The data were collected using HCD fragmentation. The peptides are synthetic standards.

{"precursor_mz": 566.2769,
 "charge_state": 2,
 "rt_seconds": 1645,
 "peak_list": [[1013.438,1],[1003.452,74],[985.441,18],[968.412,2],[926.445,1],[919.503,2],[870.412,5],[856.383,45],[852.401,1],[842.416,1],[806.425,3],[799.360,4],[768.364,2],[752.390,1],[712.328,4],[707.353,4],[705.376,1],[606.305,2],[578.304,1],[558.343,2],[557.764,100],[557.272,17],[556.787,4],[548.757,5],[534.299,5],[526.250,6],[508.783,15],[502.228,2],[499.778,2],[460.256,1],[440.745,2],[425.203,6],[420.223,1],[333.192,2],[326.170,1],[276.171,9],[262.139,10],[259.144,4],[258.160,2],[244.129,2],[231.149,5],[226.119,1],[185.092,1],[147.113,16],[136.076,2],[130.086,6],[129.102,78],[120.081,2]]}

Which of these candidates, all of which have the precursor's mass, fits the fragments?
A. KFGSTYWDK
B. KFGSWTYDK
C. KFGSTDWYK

Answer: B

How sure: 0.99
Ions assigned: 120.081 is immonium F, 129.102 is y1-H2O, 130.086 is y1-NH3, 136.076 is immonium Y, 147.113 is y1, 244.129 is y2-H2O, 258.160 is b2-H2O, 259.144 is b2-NH3, 262.139 is y2, 276.171 is b2, 333.192 is b3, 420.223 is b4, 425.203 is y3, 502.228 is y8++, 526.250 is y4, 557.272 is prec-H2O++, 557.764 is prec-NH3++, 578.304 is a5, 606.305 is b5, 707.353 is b6, 712.328 is y5, 799.360 is y6, 842.416 is a7, 852.401 is b7-H2O, 856.383 is y7, 870.412 is b7, 968.412 is b8-NH3, 985.441 is b8, 1003.452 is y8